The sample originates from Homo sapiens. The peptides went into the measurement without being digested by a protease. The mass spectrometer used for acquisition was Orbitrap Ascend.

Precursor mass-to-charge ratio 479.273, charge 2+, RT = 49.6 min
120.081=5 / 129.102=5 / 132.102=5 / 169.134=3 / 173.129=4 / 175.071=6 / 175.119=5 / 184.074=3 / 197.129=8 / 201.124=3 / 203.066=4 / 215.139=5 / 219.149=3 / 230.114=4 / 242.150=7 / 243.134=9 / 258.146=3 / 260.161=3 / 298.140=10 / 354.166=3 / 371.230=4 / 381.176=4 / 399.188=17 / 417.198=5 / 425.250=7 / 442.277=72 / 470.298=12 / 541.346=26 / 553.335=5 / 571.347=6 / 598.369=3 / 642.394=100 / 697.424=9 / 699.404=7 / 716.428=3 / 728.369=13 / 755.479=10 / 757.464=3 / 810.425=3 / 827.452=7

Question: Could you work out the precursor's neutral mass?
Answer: The calculation (m/z − 1.00728) × 2 returns 956.531 Da.

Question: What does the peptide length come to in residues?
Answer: The peptide is 9 residues long.

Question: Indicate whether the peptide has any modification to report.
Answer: No reportable modification.

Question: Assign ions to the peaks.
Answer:
- 169.134: int(VP-CO)
- 173.129: int(SI-CO)
- 175.071: a2
- 175.119: y1
- 197.129: int(VP)
- 201.124: int(SI)
- 203.066: b2
- 215.139: int(IT)
- 298.140: b3-H2O
- 399.188: b4-H2O
- 417.198: b4
- 425.250: y4-NH3
- 442.277: y4
- 541.346: y5
- 642.394: y6
- 755.479: y7

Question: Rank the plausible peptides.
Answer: DSITVPVAR (prob. 0.99)

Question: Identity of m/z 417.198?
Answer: The signal at m/z 417.198 corresponds to b4, namely the first 4 residues (DSIT), charge 1+.